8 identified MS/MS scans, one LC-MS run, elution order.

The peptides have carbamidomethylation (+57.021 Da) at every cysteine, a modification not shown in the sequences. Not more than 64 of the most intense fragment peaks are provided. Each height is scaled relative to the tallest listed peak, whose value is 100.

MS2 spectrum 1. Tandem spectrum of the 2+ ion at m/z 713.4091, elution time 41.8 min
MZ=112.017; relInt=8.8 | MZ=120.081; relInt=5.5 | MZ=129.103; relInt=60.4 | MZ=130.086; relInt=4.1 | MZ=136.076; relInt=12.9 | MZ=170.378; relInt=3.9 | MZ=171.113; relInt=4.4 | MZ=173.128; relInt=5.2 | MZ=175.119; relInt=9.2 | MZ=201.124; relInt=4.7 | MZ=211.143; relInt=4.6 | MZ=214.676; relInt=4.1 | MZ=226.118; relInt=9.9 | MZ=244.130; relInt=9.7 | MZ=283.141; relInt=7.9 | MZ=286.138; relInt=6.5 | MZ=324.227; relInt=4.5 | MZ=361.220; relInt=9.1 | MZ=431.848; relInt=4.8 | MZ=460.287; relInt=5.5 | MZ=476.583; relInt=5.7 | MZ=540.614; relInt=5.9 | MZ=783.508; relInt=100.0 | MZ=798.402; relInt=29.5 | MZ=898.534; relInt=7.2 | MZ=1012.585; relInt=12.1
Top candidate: LGDKNDPLLVSVR, probability 99%
Matched intensity: 50% | Backbone bonds with an ion: 8 of 12 | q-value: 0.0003 | Protein match: Pyruvate, phosphate dikinase (ppdK, S6A7V9)
Peak labels: 171.11 b2, 175.12 y1, 211.14 int. PL, 244.13 int. DK, 286.14 b3, 324.23 int. PLL, 361.22 y3, 460.29 y4, 783.51 y7, 898.53 y8, 1012.59 y9

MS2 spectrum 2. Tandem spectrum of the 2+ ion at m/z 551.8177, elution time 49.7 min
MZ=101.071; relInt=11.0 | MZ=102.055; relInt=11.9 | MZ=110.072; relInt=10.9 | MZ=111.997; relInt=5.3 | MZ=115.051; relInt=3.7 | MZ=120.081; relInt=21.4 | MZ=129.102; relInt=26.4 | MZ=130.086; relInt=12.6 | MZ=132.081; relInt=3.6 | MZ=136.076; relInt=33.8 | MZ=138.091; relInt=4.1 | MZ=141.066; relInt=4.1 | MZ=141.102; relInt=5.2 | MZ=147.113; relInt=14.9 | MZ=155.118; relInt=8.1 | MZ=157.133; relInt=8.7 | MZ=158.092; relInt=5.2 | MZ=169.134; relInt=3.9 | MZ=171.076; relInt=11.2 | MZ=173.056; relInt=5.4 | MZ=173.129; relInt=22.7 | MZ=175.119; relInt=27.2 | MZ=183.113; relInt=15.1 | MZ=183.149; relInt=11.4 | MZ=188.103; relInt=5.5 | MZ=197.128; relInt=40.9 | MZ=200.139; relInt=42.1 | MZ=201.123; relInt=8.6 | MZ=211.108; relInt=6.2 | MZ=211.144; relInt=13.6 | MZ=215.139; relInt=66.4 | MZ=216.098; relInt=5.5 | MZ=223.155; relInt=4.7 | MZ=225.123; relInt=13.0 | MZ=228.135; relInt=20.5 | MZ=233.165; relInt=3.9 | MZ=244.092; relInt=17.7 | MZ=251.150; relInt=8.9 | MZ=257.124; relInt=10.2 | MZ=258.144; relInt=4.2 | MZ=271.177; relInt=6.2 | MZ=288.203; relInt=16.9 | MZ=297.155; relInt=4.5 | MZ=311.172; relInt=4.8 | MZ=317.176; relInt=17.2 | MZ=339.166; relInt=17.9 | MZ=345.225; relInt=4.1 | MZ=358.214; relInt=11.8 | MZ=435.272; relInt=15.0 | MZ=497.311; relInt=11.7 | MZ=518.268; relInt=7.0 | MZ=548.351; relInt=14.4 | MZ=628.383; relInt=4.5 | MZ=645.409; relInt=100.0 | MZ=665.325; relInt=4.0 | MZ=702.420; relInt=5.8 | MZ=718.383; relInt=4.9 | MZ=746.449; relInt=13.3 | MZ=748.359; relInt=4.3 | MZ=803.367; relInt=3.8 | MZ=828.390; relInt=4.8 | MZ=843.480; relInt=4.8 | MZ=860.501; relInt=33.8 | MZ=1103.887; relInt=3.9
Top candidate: ELNTPLFIR, probability 99%
Matched intensity: 55% | Backbone bonds with an ion: 7 of 8 | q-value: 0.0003 | Protein match: LysR family transcriptional regulator (TPE_1556, S6A434)
Peak labels: 102.06 a1, 120.08 immonium F, 158.09 y1-NH3, 175.12 y1, 183.15 int. PL-CO, 188.10 int. NT-CO, 200.14 int. LN-CO, 211.14 int. PL, 215.14 a2, 216.10 int. NT, 225.12 b2-H2O, 228.14 int. LN, 271.18 y2-NH3, 288.20 y2, 339.17 b3-H2O, 358.21 int. PLF, 435.27 y3, 548.35 y4, 628.38 y5-NH3, 645.41 y5, 746.45 y6, 843.48 y7-NH3, 860.50 y7

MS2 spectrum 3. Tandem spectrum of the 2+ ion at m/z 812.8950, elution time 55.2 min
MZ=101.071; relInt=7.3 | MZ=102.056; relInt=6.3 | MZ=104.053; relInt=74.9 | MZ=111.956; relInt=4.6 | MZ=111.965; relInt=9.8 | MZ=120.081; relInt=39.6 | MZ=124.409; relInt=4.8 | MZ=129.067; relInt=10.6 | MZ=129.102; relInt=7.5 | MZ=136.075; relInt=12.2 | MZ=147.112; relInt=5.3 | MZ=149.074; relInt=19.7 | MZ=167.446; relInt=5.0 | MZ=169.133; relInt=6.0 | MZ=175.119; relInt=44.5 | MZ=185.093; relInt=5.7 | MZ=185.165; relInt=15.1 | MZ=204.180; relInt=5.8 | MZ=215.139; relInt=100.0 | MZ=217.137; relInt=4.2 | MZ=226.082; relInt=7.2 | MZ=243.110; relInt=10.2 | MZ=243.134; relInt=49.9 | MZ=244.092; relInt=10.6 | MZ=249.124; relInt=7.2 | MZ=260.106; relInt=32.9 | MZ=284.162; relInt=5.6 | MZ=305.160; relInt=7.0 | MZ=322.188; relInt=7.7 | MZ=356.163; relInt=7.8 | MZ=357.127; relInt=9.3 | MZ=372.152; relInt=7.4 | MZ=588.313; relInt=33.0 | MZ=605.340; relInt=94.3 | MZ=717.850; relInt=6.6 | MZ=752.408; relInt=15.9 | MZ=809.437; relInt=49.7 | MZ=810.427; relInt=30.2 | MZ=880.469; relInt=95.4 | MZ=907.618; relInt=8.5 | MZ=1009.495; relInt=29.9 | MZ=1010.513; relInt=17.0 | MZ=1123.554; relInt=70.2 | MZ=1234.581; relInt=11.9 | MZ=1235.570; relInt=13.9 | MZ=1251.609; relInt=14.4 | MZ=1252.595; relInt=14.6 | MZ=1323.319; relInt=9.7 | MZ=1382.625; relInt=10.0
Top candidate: EIMQNEAGFPSVFR, probability 99%
Matched intensity: 76% | Backbone bonds with an ion: 9 of 13 | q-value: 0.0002 | Protein match: Alkyl-dihydroxyacetonephosphate synthase (TPE_0629, S5ZSQ1)
Peak labels: 101.07 immonium Q, 102.06 a1, 104.05 immonium M, 120.08 immonium F, 129.07 int. AG, 175.12 y1, 185.09 int. PS, 215.14 a2, 226.08 int. NE-H2O, 243.11 int. QN, 243.13 b2, 244.09 int. NE, 260.11 int. MQ, 284.16 int. PSV, 305.16 y2-NH3, 322.19 y2, 356.16 b3-H2O, 372.15 int. QNE, 588.31 y5-NH3, 605.34 y5, 752.41 y6, 809.44 y7, 880.47 y8, 1123.55 y10, 1234.58 y11-NH3, 1251.61 y11

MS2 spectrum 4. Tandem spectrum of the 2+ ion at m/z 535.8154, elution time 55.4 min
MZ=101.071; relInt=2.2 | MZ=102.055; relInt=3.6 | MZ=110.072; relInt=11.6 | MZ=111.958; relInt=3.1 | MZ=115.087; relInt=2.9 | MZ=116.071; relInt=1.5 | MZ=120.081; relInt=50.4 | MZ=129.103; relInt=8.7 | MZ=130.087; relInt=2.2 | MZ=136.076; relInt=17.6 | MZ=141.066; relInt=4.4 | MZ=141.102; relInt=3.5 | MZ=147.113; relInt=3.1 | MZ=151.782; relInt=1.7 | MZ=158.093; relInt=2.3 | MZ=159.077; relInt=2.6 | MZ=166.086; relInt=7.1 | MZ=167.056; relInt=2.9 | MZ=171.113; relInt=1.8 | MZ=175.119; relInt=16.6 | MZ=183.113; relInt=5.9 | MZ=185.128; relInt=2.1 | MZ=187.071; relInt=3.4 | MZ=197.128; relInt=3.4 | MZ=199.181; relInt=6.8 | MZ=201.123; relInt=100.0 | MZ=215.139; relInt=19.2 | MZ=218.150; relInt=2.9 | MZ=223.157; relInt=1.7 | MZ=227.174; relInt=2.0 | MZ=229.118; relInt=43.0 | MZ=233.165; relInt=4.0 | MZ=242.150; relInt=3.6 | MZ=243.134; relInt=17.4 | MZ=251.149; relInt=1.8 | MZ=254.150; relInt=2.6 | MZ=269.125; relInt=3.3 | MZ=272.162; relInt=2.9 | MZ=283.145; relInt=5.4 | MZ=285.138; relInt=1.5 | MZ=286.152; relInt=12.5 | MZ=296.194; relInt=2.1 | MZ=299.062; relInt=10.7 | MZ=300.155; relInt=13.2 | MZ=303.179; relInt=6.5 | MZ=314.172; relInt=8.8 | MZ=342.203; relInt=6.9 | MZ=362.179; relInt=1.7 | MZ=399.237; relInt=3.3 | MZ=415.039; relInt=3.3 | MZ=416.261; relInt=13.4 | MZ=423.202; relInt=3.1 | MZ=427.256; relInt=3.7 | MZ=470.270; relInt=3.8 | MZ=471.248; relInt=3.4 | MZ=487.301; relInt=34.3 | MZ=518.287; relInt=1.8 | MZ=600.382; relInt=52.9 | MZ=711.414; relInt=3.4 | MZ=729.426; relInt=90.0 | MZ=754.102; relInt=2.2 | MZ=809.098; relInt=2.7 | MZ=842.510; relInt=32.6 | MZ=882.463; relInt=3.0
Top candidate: DLIEIAIQR, probability 99%
Matched intensity: 70% | Backbone bonds with an ion: 7 of 8 | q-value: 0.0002 | Protein match: Pyruvate, phosphate dikinase (TPE_0041, S6A7R4)
Peak labels: 101.07 immonium Q, 102.06 immonium E, 158.09 y1-NH3, 175.12 y1, 185.13 int. IA, 199.18 int. LI-CO, 201.12 a2, 215.14 int. IE-CO, 227.17 int. LI, 229.12 b2, 242.15 int. IQ, 243.13 int. IE, 286.15 y2-NH3, 303.18 y2, 314.17 int. EIA, 342.20 b3, 399.24 y3-NH3, 416.26 y3, 427.26 int. IEIA, 470.27 y4-NH3, 471.25 b4, 487.30 y4, 600.38 y5, 711.41 y6-H2O, 729.43 y6, 842.51 y7

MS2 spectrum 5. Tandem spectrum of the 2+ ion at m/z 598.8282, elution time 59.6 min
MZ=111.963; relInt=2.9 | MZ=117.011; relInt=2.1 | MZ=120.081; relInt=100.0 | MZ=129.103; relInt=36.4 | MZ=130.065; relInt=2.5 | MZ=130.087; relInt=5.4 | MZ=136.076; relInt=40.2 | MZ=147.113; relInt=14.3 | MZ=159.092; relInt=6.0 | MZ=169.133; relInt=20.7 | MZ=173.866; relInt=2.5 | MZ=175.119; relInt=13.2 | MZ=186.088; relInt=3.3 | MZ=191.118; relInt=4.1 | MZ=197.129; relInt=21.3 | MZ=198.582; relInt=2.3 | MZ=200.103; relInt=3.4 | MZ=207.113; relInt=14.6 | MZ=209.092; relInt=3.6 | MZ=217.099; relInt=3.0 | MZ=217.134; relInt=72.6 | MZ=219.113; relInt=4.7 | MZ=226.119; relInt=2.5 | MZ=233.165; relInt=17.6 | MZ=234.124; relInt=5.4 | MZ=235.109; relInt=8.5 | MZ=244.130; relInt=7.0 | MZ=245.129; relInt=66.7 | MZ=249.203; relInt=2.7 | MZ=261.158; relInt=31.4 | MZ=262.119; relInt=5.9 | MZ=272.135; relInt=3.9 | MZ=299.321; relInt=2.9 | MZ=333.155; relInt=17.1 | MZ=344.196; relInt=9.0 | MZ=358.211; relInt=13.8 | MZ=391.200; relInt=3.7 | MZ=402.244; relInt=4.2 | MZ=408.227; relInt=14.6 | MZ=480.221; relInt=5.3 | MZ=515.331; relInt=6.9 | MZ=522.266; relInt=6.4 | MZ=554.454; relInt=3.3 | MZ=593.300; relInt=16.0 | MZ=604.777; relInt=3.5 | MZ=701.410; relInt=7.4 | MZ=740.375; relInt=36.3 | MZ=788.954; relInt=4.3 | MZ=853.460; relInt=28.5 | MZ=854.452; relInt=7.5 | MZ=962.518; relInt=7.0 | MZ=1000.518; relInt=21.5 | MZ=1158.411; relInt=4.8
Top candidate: VPFIFANFNK, probability 99%
Matched intensity: 75% | Backbone bonds with an ion: 8 of 9 | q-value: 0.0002 | Protein match: Oligoendopeptidase F (TPE_0617, S5ZYI4)
Peak labels: 120.08 immonium F, 129.10 y1-H2O, 130.09 y1-NH3, 147.11 y1, 169.13 a2, 186.09 int. AN, 191.12 int. FA-CO, 197.13 b2, 217.13 int. PF-CO, 219.11 int. FA, 234.12 int. NF-CO, 244.13 y2-NH3, 245.13 int. PF, 261.16 y2, 262.12 int. NF, 333.16 int. FAN, 344.20 b3, 358.21 int. PFI, 391.20 y3-NH3, 408.23 y3, 522.27 y4, 593.30 y5, 740.38 y6, 853.46 y7, 1000.52 y8

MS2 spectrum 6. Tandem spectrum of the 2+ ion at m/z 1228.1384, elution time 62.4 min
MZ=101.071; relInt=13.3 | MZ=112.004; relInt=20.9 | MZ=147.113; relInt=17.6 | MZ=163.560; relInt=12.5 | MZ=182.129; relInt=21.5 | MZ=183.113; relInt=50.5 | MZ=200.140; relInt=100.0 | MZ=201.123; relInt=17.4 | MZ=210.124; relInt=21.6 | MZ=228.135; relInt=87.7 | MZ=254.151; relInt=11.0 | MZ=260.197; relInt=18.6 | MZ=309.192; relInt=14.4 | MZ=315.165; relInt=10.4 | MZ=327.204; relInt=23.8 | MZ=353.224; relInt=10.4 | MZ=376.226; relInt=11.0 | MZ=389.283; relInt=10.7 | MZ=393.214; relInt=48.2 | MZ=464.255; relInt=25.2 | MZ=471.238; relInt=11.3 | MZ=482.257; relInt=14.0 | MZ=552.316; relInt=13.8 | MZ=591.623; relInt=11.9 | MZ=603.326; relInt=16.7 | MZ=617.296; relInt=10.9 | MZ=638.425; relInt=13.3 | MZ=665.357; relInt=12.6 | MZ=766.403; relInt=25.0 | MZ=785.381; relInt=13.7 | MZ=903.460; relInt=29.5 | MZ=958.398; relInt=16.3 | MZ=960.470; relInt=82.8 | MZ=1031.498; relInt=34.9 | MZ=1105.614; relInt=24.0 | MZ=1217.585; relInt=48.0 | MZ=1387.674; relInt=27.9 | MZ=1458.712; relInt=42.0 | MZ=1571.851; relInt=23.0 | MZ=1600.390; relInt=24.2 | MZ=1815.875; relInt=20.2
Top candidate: QVVTAAADGAIAGIWAGHYIDDIK, probability 99%
Matched intensity: 70% | Backbone bonds with an ion: 13 of 23 | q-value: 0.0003 | Protein match: Thioredoxin reductase (trxB, S6A3N3)
Peak labels: 101.07 a1, 147.11 y1, 183.11 int. VT-H2O, 200.14 a2, 201.12 int. VT, 210.12 b2-H2O, 228.14 b2, 260.20 y2, 309.19 b3-H2O, 315.17 int. TAAA, 327.20 b3, 471.24 int. GHYI, 482.26 b5-NH3, 552.32 b6-H2O, 603.33 y5, 766.40 y6, 903.46 y7, 960.47 y8, 1031.50 y9, 1217.59 y10, 1387.67 y12, 1458.71 y13, 1571.85 y14

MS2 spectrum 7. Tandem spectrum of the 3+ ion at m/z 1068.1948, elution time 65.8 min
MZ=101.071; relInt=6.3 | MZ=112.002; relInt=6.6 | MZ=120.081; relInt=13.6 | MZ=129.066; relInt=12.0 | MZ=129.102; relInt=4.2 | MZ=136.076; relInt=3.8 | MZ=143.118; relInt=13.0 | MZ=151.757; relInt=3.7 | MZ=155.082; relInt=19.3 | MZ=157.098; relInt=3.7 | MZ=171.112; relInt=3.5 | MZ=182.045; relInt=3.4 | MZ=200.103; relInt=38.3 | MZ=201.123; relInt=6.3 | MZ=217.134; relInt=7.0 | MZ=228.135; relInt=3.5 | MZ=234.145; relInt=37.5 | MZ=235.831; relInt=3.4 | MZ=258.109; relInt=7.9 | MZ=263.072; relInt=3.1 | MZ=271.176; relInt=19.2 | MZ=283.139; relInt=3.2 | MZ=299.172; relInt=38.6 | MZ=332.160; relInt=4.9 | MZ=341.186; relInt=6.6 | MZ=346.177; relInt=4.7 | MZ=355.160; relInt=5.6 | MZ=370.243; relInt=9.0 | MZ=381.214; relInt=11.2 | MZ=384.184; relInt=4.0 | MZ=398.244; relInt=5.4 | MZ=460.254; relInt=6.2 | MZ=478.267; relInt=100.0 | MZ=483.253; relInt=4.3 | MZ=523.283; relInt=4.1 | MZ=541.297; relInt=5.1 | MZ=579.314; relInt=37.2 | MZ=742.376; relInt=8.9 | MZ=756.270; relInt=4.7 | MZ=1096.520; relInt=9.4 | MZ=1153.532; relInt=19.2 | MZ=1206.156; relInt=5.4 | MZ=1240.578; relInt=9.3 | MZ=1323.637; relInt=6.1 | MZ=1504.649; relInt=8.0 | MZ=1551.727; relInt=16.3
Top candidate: GAAVVTTGTVVGFQEGIIDM[+15.9949]SGPGAEYTPFSK, probability 90%
Matched intensity: 81% | Backbone bonds with an ion: 10 of 31 | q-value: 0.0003 | Protein match: Glycine reductase complex proprotein GrdE2 (grdE-2, S6A1E5)
Peak labels: 101.07 a2, 120.08 immonium F, 129.07 b2, 129.10 y1-H2O, 136.08 immonium Y, 143.12 int. AV-CO, 155.08 int. GP, 157.10 int. VG, 171.11 int. AV, 200.10 b3, 201.12 int. VT, 234.15 y2, 258.11 int. QE, 263.07 int. DM[+15.9949], 271.18 a4, 283.14 int. GPGA, 299.17 b4, 332.16 int. PFS, 346.18 int. TPF, 355.16 int. PGAE, 370.24 a5, 381.21 y3, 398.24 b5, 460.25 y4-H2O, 478.27 y4, 579.31 y5, 742.38 y6, 1240.58 y12, 1551.73 y15-CH4SO

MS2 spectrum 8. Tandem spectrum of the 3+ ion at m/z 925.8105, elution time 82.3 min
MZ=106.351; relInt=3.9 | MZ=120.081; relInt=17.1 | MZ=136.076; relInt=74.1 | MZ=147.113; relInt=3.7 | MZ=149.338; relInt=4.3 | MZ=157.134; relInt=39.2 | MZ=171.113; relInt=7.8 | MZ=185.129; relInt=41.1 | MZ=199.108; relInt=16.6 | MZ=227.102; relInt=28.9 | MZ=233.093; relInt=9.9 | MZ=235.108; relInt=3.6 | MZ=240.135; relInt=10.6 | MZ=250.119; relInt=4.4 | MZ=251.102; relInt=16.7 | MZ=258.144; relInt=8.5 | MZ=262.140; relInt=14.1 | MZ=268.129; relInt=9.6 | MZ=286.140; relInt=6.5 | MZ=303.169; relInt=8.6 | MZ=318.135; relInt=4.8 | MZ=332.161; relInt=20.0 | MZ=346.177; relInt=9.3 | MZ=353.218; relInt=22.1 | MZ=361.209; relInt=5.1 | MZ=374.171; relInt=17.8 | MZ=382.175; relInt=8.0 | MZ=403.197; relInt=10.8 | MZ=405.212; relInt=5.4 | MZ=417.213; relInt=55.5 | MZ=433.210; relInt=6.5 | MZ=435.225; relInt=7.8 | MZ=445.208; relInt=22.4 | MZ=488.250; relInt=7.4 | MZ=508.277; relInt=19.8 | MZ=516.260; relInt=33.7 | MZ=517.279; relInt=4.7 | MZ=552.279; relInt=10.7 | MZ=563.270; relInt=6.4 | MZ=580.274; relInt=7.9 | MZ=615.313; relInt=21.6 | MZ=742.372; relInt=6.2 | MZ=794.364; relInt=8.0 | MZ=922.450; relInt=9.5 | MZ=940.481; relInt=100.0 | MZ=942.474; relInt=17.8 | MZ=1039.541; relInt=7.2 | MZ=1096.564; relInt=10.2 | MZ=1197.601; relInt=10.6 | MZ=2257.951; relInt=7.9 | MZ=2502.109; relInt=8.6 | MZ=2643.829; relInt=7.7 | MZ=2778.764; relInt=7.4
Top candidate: ALYSVPEFAAVTDTLTGVPTSFFVDK, probability 90%
Matched intensity: 72% | Backbone bonds with an ion: 10 of 25 | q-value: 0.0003 | Protein match: Thioredoxin (TPE_1980, S6A8U8)
Peak labels: 120.08 immonium F, 136.08 immonium Y, 147.11 y1, 157.13 a2, 171.11 int. AV, 185.13 b2, 199.11 int. PT, 227.10 int. PE, 233.09 int. YS-H2O, 235.11 int. SF, 240.14 int. TGV-H2O, 251.10 int. YS, 258.14 int. TGV, 262.14 y2, 268.13 int. PTS-H2O, 286.14 int. PTS, 361.21 y3, 374.17 int. PEF, 382.18 int. SFF, 417.21 b4-H2O, 433.21 int. PTSF, 435.23 b4, 445.21 int. PEFA, 508.28 y4, 580.27 int. PTSFF, 615.31 int. PEFAAV, 742.37 y6, 940.48 y8, 1039.54 y9, 1096.56 y10

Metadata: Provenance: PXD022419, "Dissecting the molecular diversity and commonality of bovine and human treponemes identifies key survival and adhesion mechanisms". Sample conditions: organism: Treponema pedis; material: cell pellet. enzyme=trypsin. Tandem mass spectra were obtained on Q Exactive.